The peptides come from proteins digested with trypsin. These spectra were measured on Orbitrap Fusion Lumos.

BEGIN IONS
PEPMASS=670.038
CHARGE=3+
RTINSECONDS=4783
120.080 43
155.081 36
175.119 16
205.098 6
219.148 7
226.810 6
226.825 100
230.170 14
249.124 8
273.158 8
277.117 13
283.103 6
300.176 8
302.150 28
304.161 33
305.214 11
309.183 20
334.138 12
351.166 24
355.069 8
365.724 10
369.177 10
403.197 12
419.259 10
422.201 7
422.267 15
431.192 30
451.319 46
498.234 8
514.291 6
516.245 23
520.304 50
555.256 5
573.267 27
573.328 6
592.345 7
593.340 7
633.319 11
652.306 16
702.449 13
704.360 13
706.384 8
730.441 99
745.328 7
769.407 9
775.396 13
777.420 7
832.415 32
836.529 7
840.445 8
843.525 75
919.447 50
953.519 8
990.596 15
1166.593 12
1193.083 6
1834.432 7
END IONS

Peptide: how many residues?
Peptide length = 16 residues.

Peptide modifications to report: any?
Yes, report a TMTpro tag on the N-terminus.

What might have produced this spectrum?
1. (tmtpro)-NTPIIFVSGAATIDER, very high, 99%

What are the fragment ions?
F immonium = 120.080, y1 = 175.119, y2 = 304.161, whole tag = 305.214, b1 = 419.259, b2 = 520.304, y5 = 633.319, a4 = 702.449, y6 = 704.360, b4 = 730.441, y7 = 775.396, y8 = 832.415, b5 = 843.525, y9 = 919.447, b6 = 990.596

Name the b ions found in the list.
b1, b2, b4, b5 and b6.